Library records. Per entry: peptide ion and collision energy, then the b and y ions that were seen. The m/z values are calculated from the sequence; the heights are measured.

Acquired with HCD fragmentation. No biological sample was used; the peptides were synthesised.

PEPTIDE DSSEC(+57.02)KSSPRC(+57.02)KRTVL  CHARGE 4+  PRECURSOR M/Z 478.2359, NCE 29
132.102, 3.1 "y1"
203.066, 8.8 "b2"
401.892, 1.1 "y10^3"
497.934, 16.3 "y12^3"
515.303, 5.2 "y8^2"
540.948, 8.3 "y13^3"
558.819, 2.4 "y9^2"
569.959, 100.0 "y14^3"
593.614, 4.4 "b15^3"
598.970, 36.1 "y15^3"
602.335, 13.9 "y10^2"
666.382, 4.8 "y11^2"
746.398, 5.1 "y12^2"

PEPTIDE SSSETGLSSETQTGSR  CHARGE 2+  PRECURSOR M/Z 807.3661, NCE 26
175.071, 3.5 "b2"
175.119, 4.8 "y1"
262.103, 2.7 "b3"
262.151, 2.8 "y2"
319.172, 11.1 "y3"
391.146, 8.6 "b4"
420.220, 16.0 "y4"
492.194, 8.0 "b5"
548.279, 6.5 "y5"
549.215, 7.7 "b6"
612.297, 7.1 "y12^2"
649.326, 16.6 "y6"
662.299, 16.7 "b7"
720.334, 7.8 "y14^2"
749.331, 9.6 "b8"
778.369, 15.5 "y7"
865.401, 48.9 "y8"
952.433, 100.0 "y9"
965.406, 3.1 "b10"
1065.517, 24.3 "y10"
1122.539, 49.7 "y11"
1223.586, 37.2 "y12"

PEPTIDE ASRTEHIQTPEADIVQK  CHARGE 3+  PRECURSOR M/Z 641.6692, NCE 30
147.113, 25.7 "y1"
244.166, 5.5 "y4^2"
275.171, 9.2 "y2"
341.667, 42.0 "b6^2"
374.240, 7.4 "y3"
398.209, 19.6 "b7^2"
450.245, 34.8 "y8^2"
462.238, 63.4 "b8^2"
512.762, 36.4 "b9^2"
545.268, 6.7 "b5"
682.327, 76.0 "b6"
718.842, 100.0 "b13^2"
775.384, 30.9 "b14^2"
795.411, 41.6 "b7"
824.918, 6.4 "b15^2"
899.483, 74.9 "y8"
1000.531, 21.8 "y9"
1024.517, 8.6 "b9"

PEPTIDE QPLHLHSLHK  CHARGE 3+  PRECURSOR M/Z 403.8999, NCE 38
147.113, 83.1 "y1"
284.172, 100.0 "y2"
311.177, 24.3 "y5^2"
363.706, 2.8 "b6^2"
367.719, 6.9 "y6^2"
397.256, 22.2 "y3"
436.248, 19.0 "y7^2"
484.288, 67.2 "y4"
492.791, 2.7 "y8^2"
532.293, 6.0 "b9^2"
621.347, 40.2 "y5"
726.405, 6.5 "b6"
734.431, 19.4 "y6"
871.490, 2.2 "y7"

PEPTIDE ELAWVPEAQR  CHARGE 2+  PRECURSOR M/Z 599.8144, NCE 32
175.119, 3.1 "y1"
243.134, 13.0 "b2"
300.659, 4.7 "y5^2"
303.178, 0.7 "y2"
314.171, 11.3 "b3"
350.193, 0.9 "y6^2"
374.215, 6.1 "y3"
443.233, 0.4 "y7^2"
500.250, 4.6 "b4"
503.257, 1.4 "y4"
535.293, 0.1 "y9^2"
599.319, 2.5 "b5"
600.310, 100.0 "y5"
696.372, 0.1 "b6"
699.378, 24.4 "y6"
885.458, 14.8 "y7"
956.495, 11.9 "y8"
1069.579, 0.1 "y9"

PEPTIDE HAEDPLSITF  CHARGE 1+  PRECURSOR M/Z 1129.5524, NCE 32
166.086, 4.4 "y1"
267.134, 22.1 "y2"
750.342, 100.0 "b7"
792.414, 7.0 "y7"
863.426, 30.9 "b8"
964.473, 5.8 "b9"

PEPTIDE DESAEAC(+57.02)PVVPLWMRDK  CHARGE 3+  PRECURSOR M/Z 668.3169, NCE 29
147.113, 31.9 "y1"
245.077, 52.1 "b2"
332.109, 20.7 "b3"
473.252, 20.9 "y7^2"
522.787, 5.9 "y8^2"
620.847, 45.4 "y10^2"
700.862, 30.3 "y11^2"
736.381, 24.1 "y12^2"
800.902, 26.1 "y13^2"
836.421, 35.2 "y14^2"
879.937, 60.1 "y15^2"
944.458, 11.9 "y16^2"
945.497, 100.0 "y7"
1044.566, 25.4 "y8"
1240.687, 44.6 "y10"
1400.718, 6.8 "y11"

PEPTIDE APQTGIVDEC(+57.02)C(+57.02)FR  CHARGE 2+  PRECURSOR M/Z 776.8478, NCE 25
169.097, 16.3 "b2"
175.119, 6.7 "y1"
297.156, 14.3 "b3"
322.187, 3.9 "y2"
398.203, 23.5 "b4"
455.225, 16.4 "b5"
482.218, 5.7 "y3"
493.197, 1.5 "y7^2"
549.739, 0.4 "y8^2"
568.309, 30.8 "b6"
578.250, 0.3 "y9^2"
628.774, 1.9 "y10^2"
642.249, 15.1 "y4"
667.377, 15.1 "b7"
692.803, 14.0 "y11^2"
741.329, 100.0 "y12^2"
771.291, 28.7 "y5"
782.404, 7.3 "b8"
886.318, 56.3 "y6"
911.447, 2.4 "b9"
985.387, 79.1 "y7"
1071.478, 0.7 "b10"
1098.471, 18.7 "y8"
1155.492, 51.8 "y9"
1231.508, 0.5 "b11"
1256.540, 54.0 "y10"
1378.577, 1.1 "b12"
1384.598, 18.4 "y11"
1481.651, 0.7 "y12"

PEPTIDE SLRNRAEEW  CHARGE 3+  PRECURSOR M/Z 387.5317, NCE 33
201.123, 7.7 "b2"
205.097, 24.6 "y1"
314.188, 28.6 "b5^2"
349.706, 10.6 "b6^2"
357.224, 2.8 "b3"
414.228, 100.0 "b7^2"
471.267, 2.0 "b4"
478.749, 60.2 "b8^2"
480.736, 2.0 "y7^2"

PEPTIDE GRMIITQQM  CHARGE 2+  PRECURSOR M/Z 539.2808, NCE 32
150.058, 37.5 "y1"
214.130, 5.5 "b2"
278.117, 22.0 "y2"
336.697, 7.7 "b6^2"
345.170, 5.7 "b3"
400.726, 4.4 "b7^2"
458.254, 43.6 "b4"
464.755, 4.4 "b8^2"
571.338, 100.0 "b5"
672.386, 47.9 "b6"
800.445, 74.3 "b7"
928.503, 21.0 "b8"

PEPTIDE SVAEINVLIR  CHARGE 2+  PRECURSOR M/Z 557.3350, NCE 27
175.119, 10.6 "y1"
187.108, 67.6 "b2"
258.145, 22.4 "b3"
288.203, 9.9 "y2"
307.703, 0.2 "y5^2"
364.245, 5.6 "y6^2"
387.187, 19.2 "b4"
401.287, 17.0 "y3"
428.766, 1.0 "y7^2"
464.285, 8.3 "y8^2"
500.271, 2.8 "b5"
500.355, 9.2 "y4"
513.819, 1.4 "y9^2"
614.398, 42.9 "y5"
713.383, 1.6 "b7"
727.482, 41.5 "y6"
856.525, 29.8 "y7"
927.562, 100.0 "y8"
939.551, 0.2 "b9"
1026.631, 0.1 "y9"

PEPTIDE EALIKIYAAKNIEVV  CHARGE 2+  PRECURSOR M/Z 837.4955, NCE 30
118.086, 6.7 "y1"
201.087, 39.1 "b2"
217.155, 13.1 "y2"
314.171, 100.0 "b3"
427.255, 22.1 "b4"
608.358, 14.8 "b11^2"
664.900, 13.4 "b12^2"
668.434, 37.3 "b6"
701.419, 6.9 "y6"
729.422, 8.9 "b13^2"
772.456, 8.2 "y7"
778.956, 19.7 "b14^2"
831.497, 13.9 "b7"
843.493, 11.5 "y8"
902.535, 19.5 "b8"
973.572, 19.6 "b9"
1006.557, 17.1 "y9"
1101.667, 13.9 "b10"
1119.641, 16.7 "y10"
1247.736, 17.8 "y11"

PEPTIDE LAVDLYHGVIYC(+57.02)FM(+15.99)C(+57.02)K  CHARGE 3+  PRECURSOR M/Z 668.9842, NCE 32
147.113, 37.1 "y1"
185.128, 100.0 "b2"
284.197, 8.7 "b3"
307.143, 34.0 "y2"
399.224, 10.2 "b4"
454.179, 16.8 "y3"
601.247, 13.1 "y4"
665.791, 42.1 "y10^2"
761.278, 22.0 "y5"
803.864, 14.2 "y12^2"
861.378, 49.5 "y13^2"
910.912, 41.2 "y14^2"
924.341, 25.0 "y6"
946.431, 30.4 "y15^2"
968.520, 24.3 "b9"
1037.425, 19.3 "y7"
1193.515, 44.5 "y9"